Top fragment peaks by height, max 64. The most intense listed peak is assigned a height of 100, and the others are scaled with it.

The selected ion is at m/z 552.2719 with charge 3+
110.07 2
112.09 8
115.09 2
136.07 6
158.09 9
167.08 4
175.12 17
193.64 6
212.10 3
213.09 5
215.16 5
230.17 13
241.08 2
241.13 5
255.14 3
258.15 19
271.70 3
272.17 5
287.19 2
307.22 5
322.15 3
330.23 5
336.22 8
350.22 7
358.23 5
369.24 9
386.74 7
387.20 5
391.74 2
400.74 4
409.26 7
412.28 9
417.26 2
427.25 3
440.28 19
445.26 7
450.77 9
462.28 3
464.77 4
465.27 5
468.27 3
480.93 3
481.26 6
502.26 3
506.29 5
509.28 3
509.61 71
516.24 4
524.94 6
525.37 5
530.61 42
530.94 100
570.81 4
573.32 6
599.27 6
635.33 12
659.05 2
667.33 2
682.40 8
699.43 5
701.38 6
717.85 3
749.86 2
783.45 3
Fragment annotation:
| m/z | ion |
|---|---|
| 112.09 | imm R-NH3 |
| 158.09 | y1-NH3 |
| 175.12 | y1 |
| 193.64 | b1++ |
| 230.17 | cleaved tag |
| 258.15 | y2-CH4SO |
| 322.15 | y2 |
| 350.22 | b4++ |
| 387.20 | y3-CH4SO |
| 391.74 | b5-H2O++ |
| 400.74 | b5++ |
| 440.28 | b2-NH3 |
| 464.77 | b6++ |
| 465.27 | b6++ M+1 |
| 516.24 | y4-CH4SO |
| 530.94 | p-CH4SO+++ |
| 667.33 | b9++ |
| 682.40 | b4-NH3 |
| 699.43 | b4 |
| 783.45 | b5-NH3 |
Top candidate: (tmt)-RALETQM(ox)EEM(ox)R
Match probability: 99%
Close rivals: n/a
Modifications: a TMT 6/10/11-plex tag on the N-terminus, oxidation on M7 and oxidation on M10
Monoisotopic mass: 1653.8017 Da
Source protein: Myosin-11 (Fragments) (Myh11, Q63862)
Observed mass: 1653.794 Da
Order not fixed by the main ion series: A2-E4, M7-E9

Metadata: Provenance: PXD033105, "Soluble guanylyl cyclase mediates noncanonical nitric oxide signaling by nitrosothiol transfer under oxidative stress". The study covers Mus musculus and Rattus norvegicus. The protease here was trypsin. The mass spectrometer was Q Exactive HF.